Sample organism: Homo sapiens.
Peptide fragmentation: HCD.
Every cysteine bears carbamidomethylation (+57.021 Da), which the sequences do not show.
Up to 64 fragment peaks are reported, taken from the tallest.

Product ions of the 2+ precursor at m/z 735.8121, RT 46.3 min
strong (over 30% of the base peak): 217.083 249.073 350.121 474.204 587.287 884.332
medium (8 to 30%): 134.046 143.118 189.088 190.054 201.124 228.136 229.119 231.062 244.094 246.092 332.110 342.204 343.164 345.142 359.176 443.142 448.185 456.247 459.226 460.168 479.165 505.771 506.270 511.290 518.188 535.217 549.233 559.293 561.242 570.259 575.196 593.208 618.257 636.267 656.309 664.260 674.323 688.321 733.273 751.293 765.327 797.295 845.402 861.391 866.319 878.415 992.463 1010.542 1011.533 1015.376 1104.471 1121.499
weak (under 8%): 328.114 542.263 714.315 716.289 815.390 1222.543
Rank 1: IDINMSGFNETDD
Match confidence: confident
Mods: none; Elemental formula: C60H91N15O26S; Calculated monoisotopic mass: 1469.5980 Da; Intensity explained: 74%; From protein: Plastin-3 (PLS3, P13797); Position in protein: 321-333; Taxon: Homo sapiens
Interpreted peaks: y1 (134.046); y2 (249.073); y3 (350.121); y4 (479.165); y5 (593.208); y7 (797.295); y8 (884.332); y9 (1015.376); b2 (229.119); b3 (342.204); b4 (456.247); b5 (587.287); b6 (674.323); b8 (878.415); b9 (992.463); b10 (1121.499); b11 (1222.543); y2-H2O (231.062); y3-H2O (332.110); y5-H2O (575.196); y8-H2O (866.319); b5-NH3 (570.259); b6-H2O (656.309); b7-NH3 (714.315); b8-NH3 (861.391); b10-NH3 (1104.471); a2 (201.124); a5 (559.293); internal-TD-CO (189.088); internal-TD (217.083); internal-IN (228.136); internal-NE (244.094); internal-NM (246.092); internal-DIN (343.164); internal-NET (345.142); internal-INM (359.176); internal-GFNE (448.185); internal-NETD (460.168); internal-DINM (474.204)